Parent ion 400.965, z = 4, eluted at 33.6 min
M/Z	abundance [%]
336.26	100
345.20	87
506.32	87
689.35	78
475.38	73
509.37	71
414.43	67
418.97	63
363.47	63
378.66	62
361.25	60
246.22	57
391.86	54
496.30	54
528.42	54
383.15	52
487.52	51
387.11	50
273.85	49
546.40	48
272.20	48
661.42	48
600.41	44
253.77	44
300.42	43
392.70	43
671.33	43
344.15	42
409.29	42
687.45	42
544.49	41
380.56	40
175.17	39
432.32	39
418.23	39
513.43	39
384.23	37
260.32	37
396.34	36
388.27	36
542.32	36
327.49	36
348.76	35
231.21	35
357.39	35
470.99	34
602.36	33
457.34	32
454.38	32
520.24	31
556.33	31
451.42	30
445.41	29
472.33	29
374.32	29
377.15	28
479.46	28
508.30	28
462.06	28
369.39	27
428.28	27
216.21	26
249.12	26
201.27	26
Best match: TM(ox)KHPTDLDASKIK
Conf.: high
PTMs: oxidation on M2
Bond coverage: 9 of 13
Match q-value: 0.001
Protein match: Creatine kinase U-type, mitochondrial (CKMT1A, A0ABM5EZ09)
Measured neutral mass: 1599.831 Da
Matched peaks: 260.32 (y2) | 475.38 (y4) | 546.40 (y5) | 661.42 (y6) | 445.41 (y8^2) | 544.49 (y10^2) | 249.12 (b2) | 377.15 (b3) | 414.43 (b7^2) | 470.99 (b8^2) | 528.42 (b9^2) | 671.33 (b12^2)

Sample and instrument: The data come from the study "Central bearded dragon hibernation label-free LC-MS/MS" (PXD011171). Biological source: Pogona vitticeps. Proteins were subjected to digestion with trypsin. Mass spectrometer: Orbitrap Fusion Lumos. The fragment scans are low resolution (about ±0.5 m/z).